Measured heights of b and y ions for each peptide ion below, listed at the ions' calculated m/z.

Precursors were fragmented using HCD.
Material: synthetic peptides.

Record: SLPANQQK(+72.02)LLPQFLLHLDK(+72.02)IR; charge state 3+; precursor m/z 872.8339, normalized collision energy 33
175.12 330 y1
201.12 145 b2
288.20 61 y2
298.18 81 b3
427.25 181 y6^2
483.79 56 y7^2
488.32 204 y3
603.35 164 y4
613.87 61 y9^2
677.90 63 y10^2
716.43 297 y5
726.42 973 y11^2
739.37 169 b7
782.96 343 y12^2
839.51 164 y13^2
853.49 608 y6
939.56 207 y14^2
966.57 482 y7
1003.59 77 y15^2
1067.62 68 y16^2
1079.66 228 y8
1124.64 112 y17^2
1208.69 54 y19^2
1226.73 221 y9
1354.78 73 y10
1451.84 999 y11
1564.92 100 y12
1678.01 58 y13

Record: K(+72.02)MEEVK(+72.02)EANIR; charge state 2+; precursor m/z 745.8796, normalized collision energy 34
175.12 400 y1
288.20 66 y2
332.16 267 b2
402.25 86 y3
461.21 290 b3
473.28 225 y4
590.25 101 b4
602.33 303 y5
689.32 42 b5
802.44 544 y6
901.51 411 y7
1018.48 28 b7
1030.55 435 y8
1159.60 999 y9
1290.64 353 y10

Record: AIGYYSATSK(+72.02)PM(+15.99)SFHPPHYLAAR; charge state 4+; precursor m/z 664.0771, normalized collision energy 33
175.12 135 y1
185.13 235 b2
242.15 229 b3
246.16 23 y2
317.19 29 y3
365.70 40 y6^2
405.21 34 b4
414.23 38 y7^2
430.28 50 y4
462.76 217 y8^2
513.92 239 y13^3
531.29 23 y9^2
580.63 34 y14^3
593.34 53 y5
648.34 93 y11^2
721.85 65 y12^2
726.35 13 b7
730.40 24 y6
770.38 844 y13^2
827.45 143 y7
870.44 77 y14^2
913.95 87 y15^2
924.51 999 y8
964.48 177 y16^2
1000.00 87 y17^2
1043.51 161 y18^2
1061.56 158 y9
1125.04 20 y19^2
1208.63 32 y10
1295.66 57 y11
1539.75 31 y13

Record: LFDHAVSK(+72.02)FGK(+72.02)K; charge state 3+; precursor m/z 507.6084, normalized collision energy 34
147.11 325 y1
276.16 77 y4^2
347.23 301 y2
404.25 917 y3
513.25 144 b4
551.32 999 y4
573.32 148 y9^2
584.28 404 b5
630.83 95 y10^2
683.35 291 b6
704.37 146 y11^2
751.43 160 y5
770.38 137 b7
838.47 339 y6
937.54 217 y7
1008.57 214 y8